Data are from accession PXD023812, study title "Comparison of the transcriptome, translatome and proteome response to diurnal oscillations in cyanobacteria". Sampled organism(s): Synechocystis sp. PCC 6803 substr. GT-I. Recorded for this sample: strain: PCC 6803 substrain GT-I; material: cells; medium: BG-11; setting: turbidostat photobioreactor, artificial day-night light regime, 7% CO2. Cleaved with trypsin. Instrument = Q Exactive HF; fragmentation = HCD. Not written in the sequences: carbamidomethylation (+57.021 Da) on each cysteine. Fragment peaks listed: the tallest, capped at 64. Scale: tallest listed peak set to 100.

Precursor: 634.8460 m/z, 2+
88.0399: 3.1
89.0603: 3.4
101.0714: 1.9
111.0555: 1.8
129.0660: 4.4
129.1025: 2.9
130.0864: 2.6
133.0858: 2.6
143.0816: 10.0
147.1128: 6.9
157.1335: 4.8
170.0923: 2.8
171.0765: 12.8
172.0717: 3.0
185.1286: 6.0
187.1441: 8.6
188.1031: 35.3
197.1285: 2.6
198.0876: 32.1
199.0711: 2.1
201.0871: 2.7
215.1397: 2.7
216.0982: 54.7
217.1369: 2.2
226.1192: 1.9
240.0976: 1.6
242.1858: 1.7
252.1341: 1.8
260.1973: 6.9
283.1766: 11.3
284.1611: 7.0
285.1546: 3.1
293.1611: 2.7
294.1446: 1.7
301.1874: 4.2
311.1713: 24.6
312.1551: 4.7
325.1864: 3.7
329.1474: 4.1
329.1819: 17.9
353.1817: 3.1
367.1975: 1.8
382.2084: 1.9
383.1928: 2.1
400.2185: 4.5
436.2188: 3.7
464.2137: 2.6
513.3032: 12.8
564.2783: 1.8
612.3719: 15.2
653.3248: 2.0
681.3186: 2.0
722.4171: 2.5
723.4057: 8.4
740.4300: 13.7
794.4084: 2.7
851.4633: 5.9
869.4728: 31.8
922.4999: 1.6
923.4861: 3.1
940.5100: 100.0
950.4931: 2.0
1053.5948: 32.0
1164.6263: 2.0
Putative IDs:
- NTIAEQVN(-17.03)GVLK	medium
Precursor neutral mass: 1267.677 Da
Assigned peaks:
88.0399: 3.1 = ?
89.0603: 3.4 = ?
101.0714: 1.9 = imm(Q)
111.0555: 1.8 = ?
129.0660: 4.4 = ?
129.1025: 2.9 = y1-H2O
130.0864: 2.6 = y1-NH3
133.0858: 2.6 = ?
143.0816: 10.0 = ?
147.1128: 6.9 = y1
157.1335: 4.8 = int. IA-CO
170.0923: 2.8 = ?
171.0765: 12.8 = ?
172.0717: 3.0 = ?
185.1286: 6.0 = int. IA
187.1441: 8.6 = int. TI-CO
188.1031: 35.3 = a2
197.1285: 2.6 = int. TI-H2O
198.0876: 32.1 = b2-H2O
199.0711: 2.1 = b2-NH3
201.0871: 2.7 = int. AE
215.1397: 2.7 = int. TI
216.0982: 54.7 = b2
217.1369: 2.2 = ?
226.1192: 1.9 = ?
240.0976: 1.6 = ?
242.1858: 1.7 = y2-H2O
252.1341: 1.8 = ?
260.1973: 6.9 = y2
283.1766: 11.3 = ?
284.1611: 7.0 = ?
285.1546: 3.1 = ?
293.1611: 2.7 = ?
294.1446: 1.7 = ?
301.1874: 4.2 = a3
311.1713: 24.6 = b3-H2O
312.1551: 4.7 = b3-NH3
325.1864: 3.7 = ?
329.1474: 4.1 = int. AEQ
329.1819: 17.9 = b3
353.1817: 3.1 = int. VN(-17.03)GV
367.1975: 1.8 = int. N(-17.03)GVL
382.2084: 1.9 = b4-H2O
383.1928: 2.1 = b4-NH3
400.2185: 4.5 = b4
436.2188: 3.7 = ?
464.2137: 2.6 = ?
513.3032: 12.8 = y5
564.2783: 1.8 = ?
612.3719: 15.2 = y6
653.3248: 2.0 = ?
681.3186: 2.0 = ?
722.4171: 2.5 = ?
723.4057: 8.4 = y7-NH3
740.4300: 13.7 = y7
794.4084: 2.7 = ?
851.4633: 5.9 = y8-H2O
869.4728: 31.8 = y8
922.4999: 1.6 = y9-H2O
923.4861: 3.1 = y9-NH3
940.5100: 100.0 = y9
950.4931: 2.0 = ?
1053.5948: 32.0 = y10
1164.6263: 2.0 = ?